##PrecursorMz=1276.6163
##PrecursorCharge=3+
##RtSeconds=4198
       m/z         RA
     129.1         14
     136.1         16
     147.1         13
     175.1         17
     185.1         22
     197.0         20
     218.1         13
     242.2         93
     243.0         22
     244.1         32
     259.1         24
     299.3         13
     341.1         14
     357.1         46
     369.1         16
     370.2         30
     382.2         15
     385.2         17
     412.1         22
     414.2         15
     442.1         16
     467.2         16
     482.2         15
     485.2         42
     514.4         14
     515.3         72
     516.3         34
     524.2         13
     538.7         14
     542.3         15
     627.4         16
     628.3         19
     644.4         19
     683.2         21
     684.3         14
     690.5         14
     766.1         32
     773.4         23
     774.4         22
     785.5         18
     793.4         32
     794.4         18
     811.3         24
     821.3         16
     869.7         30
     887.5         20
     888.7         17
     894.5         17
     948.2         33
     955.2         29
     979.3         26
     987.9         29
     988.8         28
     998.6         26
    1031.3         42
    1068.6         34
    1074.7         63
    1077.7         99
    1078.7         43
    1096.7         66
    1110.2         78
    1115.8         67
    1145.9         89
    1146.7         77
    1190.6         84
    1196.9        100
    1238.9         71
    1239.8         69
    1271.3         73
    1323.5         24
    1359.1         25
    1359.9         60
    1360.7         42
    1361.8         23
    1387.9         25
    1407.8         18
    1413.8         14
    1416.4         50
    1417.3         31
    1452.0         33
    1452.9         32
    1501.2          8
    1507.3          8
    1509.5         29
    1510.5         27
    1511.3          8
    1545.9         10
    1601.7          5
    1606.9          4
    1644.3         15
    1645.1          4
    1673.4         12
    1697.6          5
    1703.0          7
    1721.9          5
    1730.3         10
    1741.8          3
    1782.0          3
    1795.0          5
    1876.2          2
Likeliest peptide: GALQDGPTADANGLASVAASSAERSPGTSMNGLEEPSIAK
Assignment confidence: very strong
Alternative assignments: none close
Modified residues: none; Formula: C157H259N47O62S; Precursor mass error: -0.2 ppm; Matched intensity: 37%; Backbone bonds with an ion: 20 of 39; From protein: [F-actin]-monooxygenase MICAL3 (Mical3, Q8CJ19); Protein positions: 843-882; Organism: Mus musculus
Peak annotations:
mz,ion
242.2,b3
1145.9,y23^2
1110.2,y22^2
515.3,y5
1238.9,y25^2
1074.7,y21^2
1416.4,y29^2
1031.3,y20^2
485.2,b5
516.3,y5 M+1
1452.0,y30^2
793.4,b9-H2O
766.1,y15^2
370.2,b4
1509.5,y31^2
979.3,b11-H2O
1359.1,y28^2
811.3,b9
773.4,y7
887.5,y17^2 or y27^3
644.4,y6
467.2,b5-H2O
627.4,y6-NH3
1644.3,y34^2
542.3,b6
514.4,a6
129.1,b2
524.2,b6-H2O
147.1,y1
218.1,y2
1697.6,b36-NH3^2

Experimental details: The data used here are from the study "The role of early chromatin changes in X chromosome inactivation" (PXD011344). Material from Mus musculus was analysed. Experimental condition: strain: TX1072 female embryonic stem cell line or derived clone; material: embryonic stem cell nuclear extract; extract: anti-FLAG immunoprecipitation, on-bead digest. Digest: trypsin. The instrument in this experiment was Orbitrap Fusion; ions were fragmented by HCD. Expect fragment mass errors of up to 0.5 m/z.